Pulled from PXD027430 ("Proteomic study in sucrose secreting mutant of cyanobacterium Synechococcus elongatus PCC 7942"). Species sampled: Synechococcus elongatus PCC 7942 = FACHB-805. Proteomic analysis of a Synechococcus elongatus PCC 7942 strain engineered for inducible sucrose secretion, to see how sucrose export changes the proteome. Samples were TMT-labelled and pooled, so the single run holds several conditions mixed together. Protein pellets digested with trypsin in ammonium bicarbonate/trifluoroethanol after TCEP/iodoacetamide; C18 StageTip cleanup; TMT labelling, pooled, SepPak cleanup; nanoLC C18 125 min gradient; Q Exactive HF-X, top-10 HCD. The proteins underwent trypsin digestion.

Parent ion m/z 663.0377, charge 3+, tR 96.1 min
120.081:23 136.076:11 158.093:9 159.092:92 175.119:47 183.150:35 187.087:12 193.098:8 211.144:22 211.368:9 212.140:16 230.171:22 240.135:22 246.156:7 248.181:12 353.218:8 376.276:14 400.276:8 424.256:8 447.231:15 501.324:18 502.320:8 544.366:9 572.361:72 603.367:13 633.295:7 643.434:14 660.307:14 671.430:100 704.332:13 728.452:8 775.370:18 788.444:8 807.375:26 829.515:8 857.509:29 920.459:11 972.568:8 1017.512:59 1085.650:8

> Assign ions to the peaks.
175.119 [y1]; 660.307 [y6]; 807.375 [y7]; 920.459 [y8]; 1017.512 [y9]; 400.276 [b2]; 501.324 [b3]; 572.361 [b4]; 671.430 [b5]; 857.509 [b6]; 158.093 [y1-NH3]; 544.366 [a4]; 643.434 [a5]; 829.515 [a6]; 183.150 [LP-CO internal]; 211.144 [LP internal]; 120.081 [immonium F]; 159.092 [immonium W]; 230.171 [tag ion]

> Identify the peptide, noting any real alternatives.
(+229.16)-GLTAVWLPLFNQAGDR
Posterior probability: 99%